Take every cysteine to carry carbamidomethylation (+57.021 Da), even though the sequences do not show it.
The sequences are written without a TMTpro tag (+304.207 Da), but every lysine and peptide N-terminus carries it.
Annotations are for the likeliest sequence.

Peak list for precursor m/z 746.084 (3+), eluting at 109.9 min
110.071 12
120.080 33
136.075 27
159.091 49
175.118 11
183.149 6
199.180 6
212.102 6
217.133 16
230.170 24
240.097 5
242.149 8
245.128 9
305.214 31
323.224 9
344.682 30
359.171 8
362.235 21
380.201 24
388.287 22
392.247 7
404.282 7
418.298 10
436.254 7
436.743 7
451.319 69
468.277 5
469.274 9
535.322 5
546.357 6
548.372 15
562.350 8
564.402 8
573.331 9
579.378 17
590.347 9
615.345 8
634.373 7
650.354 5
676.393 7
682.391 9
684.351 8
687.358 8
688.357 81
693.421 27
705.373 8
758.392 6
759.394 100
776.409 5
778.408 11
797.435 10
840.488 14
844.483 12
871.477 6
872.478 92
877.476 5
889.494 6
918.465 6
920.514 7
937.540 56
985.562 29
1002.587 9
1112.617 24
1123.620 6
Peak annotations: {"y1": 451.319, "y2": 579.378, "y3": 693.421, "y4": 840.488, "y5": 937.540, "y5++": 469.274, "y6": 1123.620, "b1": 362.235, "b3": 573.331, "b4": 688.357, "b5": 759.394, "b6": 872.478, "b7": 985.562, "y2-NH3": 562.350, "y3-NH3": 676.393, "y5-NH3": 920.514, "a6": 844.483, "int PN": 212.102, "int PF-CO": 217.133, "int LQ": 242.149, "int PF": 245.128, "int PFN": 359.171, "immonium F": 120.080, "immonium W": 159.091, "whole tag": 305.214}
Best match: GPNDALLQWPFNQK (0.99)
PTMs: only the fixed ones
Share of listed intensity explained: 64%
Bond coverage: 12 of 13
Organism: Mus musculus

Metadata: Sampled organism(s): Mus musculus. Conditions of this sample: material: chondrocytes; extract: total protein (unenriched); fraction: 04. Proteins were proteolysed with trypsin. The mass spectrometer used for acquisition was Orbitrap Fusion Lumos.